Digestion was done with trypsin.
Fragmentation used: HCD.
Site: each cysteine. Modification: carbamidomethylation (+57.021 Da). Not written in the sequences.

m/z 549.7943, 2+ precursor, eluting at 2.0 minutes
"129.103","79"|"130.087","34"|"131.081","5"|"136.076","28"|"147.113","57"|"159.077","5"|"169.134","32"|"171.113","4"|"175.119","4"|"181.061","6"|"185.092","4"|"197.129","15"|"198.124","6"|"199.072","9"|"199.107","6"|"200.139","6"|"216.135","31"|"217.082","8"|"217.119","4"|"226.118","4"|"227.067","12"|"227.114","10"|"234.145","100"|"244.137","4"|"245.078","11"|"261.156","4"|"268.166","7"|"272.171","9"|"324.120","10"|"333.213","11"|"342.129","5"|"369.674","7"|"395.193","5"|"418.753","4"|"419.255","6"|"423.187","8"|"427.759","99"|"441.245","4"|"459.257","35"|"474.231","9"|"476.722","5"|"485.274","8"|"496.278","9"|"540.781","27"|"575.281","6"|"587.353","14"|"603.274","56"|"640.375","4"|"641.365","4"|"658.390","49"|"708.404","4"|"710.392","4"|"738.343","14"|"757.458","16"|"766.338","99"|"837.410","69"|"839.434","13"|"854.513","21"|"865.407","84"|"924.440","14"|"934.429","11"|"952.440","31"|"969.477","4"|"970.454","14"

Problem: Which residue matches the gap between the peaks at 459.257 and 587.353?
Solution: For a gap of 128.096, the match is lysine (K), with residue mass 128.095.

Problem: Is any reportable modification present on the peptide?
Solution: The answer is no.

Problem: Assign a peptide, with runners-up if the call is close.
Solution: EDPVAKPSQK
P(correct): 90%
Close rivals: EDPVAKPQSK 5%
The peaks leave doubt about the order of one residue pair.

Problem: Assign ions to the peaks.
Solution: {"y1": 147.113, "y4": 459.257, "y5": 587.353, "y6": 658.390, "y7": 757.458, "y8": 854.513, "y8^2": 427.759, "y9^2": 485.274, "b2": 245.078, "b3": 342.129, "y1-H2O": 129.103, "y1-NH3": 130.087, "y4-H2O": 441.245, "y6-H2O": 640.375, "y6-NH3": 641.365, "y8-H2O^2": 418.753, "b2-H2O": 227.067, "b3-H2O": 324.120, "b4-H2O": 423.187, "a2": 217.082, "internal PVA": 268.166}

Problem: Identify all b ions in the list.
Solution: b2 and b3.